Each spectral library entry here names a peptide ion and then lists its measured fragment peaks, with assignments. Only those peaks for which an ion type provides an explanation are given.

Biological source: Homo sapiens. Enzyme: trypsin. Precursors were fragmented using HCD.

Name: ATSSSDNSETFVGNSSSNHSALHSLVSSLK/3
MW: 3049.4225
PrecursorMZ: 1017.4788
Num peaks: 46
110.071 19 immonium H
120.081 15 immonium F
129.102 39 y1-H2O
130.086 14 y1-NH3
145.097 36 a2
147.076 13 internal SS-CO
147.113 25 y1
155.081 33 b2-H2O
157.061 11 internal SS-H2O
173.092 40 b2
175.072 14 internal SS
202.082 11 internal NS
242.113 36 b3-H2O
260.196 11 y2
317.110 14 internal SDN
329.146 18 b4-H2O
347.227 17 y3
377.130 7 internal SSSD
404.139 11 internal SSDN
434.260 68 y4
531.206 7 b6-H2O
533.332 23 y5
646.414 14 y6
733.442 36 y7
783.904 12 y15^2
827.434 21 y16^2
870.512 31 y8
884.458 14 y17^2
903.954 7 y18-H2O^2
904.449 28 y18-NH3^2
912.964 100 y18^2
953.990 12 y19-NH3^2
962.502 49 y19^2
983.589 18 y9
1027.513 6 y20-NH3^2
1036.032 45 y20^2
1054.620 15 y10
1086.548 50 y21^2
1141.659 30 y11
1151.069 18 y22^2
1194.585 17 y23^2
1251.604 19 y24^2
1278.697 18 y12
1309.117 11 b26^2
1566.803 11 y15
1824.904 16 y18
Conf.: 99%

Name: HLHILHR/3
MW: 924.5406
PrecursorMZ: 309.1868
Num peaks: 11
110.071 54 immonium H
112.086 4 immonium R-NH3
175.119 48 y1
194.607 6 b3^2
223.155 7 a2
251.150 47 b2
312.178 59 y2
370.197 100 b3-H2O
388.207 25 b3
425.262 67 y3
538.343 10 y4
Conf.: 98%

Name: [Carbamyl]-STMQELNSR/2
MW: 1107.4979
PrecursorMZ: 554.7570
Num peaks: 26
84.045 41 immonium E-H2O
86.097 39 immonium L/I
101.071 26 immonium Q
104.053 82 immonium M
175.119 22 y1
214.082 89 b2-H2O
232.093 31 b2
240.098 6 internal QE-H2O
258.108 13 internal QE
260.106 20 internal MQ
262.151 29 y2
345.122 10 b3-H2O
359.166 8 y3-NH3
363.136 8 b3
364.687 20 y6-H2O^2
376.193 49 y3
430.700 7 y7-NH3^2
439.212 9 y7^2
480.730 11 y8-H2O^2
489.278 79 y4
600.308 10 y5-H2O
618.320 96 y5
728.366 10 y6-H2O
729.353 27 y6-NH3
746.379 100 y6
877.419 23 y7
Conf.: 99%